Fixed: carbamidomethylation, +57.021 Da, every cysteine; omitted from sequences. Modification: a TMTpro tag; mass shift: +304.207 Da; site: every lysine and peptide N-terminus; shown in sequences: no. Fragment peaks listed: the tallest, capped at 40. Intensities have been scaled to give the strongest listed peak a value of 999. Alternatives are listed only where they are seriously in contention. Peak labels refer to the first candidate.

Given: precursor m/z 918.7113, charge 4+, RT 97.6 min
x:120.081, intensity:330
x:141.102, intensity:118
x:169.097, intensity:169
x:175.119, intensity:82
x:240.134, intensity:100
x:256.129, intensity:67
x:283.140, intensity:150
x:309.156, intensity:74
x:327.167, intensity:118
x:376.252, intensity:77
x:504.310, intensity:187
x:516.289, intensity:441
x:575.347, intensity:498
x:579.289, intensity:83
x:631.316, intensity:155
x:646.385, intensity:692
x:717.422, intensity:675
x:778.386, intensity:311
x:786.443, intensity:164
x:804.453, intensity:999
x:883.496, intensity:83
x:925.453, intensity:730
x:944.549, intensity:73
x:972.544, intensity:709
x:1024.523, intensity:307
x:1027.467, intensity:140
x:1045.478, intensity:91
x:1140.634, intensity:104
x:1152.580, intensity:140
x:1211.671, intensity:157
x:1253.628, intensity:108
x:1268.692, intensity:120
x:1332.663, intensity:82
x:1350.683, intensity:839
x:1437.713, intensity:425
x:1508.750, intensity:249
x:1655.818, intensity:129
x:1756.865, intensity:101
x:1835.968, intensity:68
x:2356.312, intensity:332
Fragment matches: {"175.119": "y1 +R", "516.289": "y5", "631.316": "y6 +D", "778.386": "y7 +F", "925.453": "y8 +F", "1024.523": "y9 +V", "1152.580": "y10 +Q", "1253.628": "y11 +T", "1350.683": "y12 +P", "1437.713": "y13 +S", "1508.750": "y14 +A", "1655.818": "y15 +F", "1756.865": "y16 +T", "376.252": "b1 +A", "504.310": "b2 +Q", "575.347": "b3 +A", "646.385": "b4 +A", "717.422": "b5 +A", "804.453": "b6 +S", "972.544": "b8 +PA", "1140.634": "b10 +PA", "1211.671": "b11 +A", "1268.692": "b12 +G", "1332.663": "y12-H2O", "786.443": "b6-H2O", "883.496": "b7-H2O", "944.549": "a8", "141.102": "PA-CO internal", "169.097": "PA internal", "240.134": "APA internal", "256.129": "ASP internal", "283.140": "PGQ internal", "309.156": "PTQ-H2O internal", "327.167": "PTQ internal", "120.081": "imm(F)"}
Hits:
#1 AQAAASPAPAAGPGQMSFTFASPTQVFFDGANVR (0.99)
Modifications: only the fixed ones
Calculated mass: 3670.8163 Da
Matched intensity: 93%
Backbone bonds with an ion: 23 of 33
Measured neutral mass: 3670.816 Da
Peptide ends: one end was not made by the enzyme
Stretches of unproven order: P7-A8, P9-A10, P13-F18, G30-V33

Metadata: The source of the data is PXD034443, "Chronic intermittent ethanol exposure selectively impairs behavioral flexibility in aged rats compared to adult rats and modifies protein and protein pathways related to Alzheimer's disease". Derived from Rattus norvegicus. Conditions of this sample: material: hippocampus; time: young adult (8 weeks old at start); tmt mix: ethanol gavage and water gavage rats; fraction: 12. Digestion protease: trypsin. The peptides were measured on Q Exactive HF.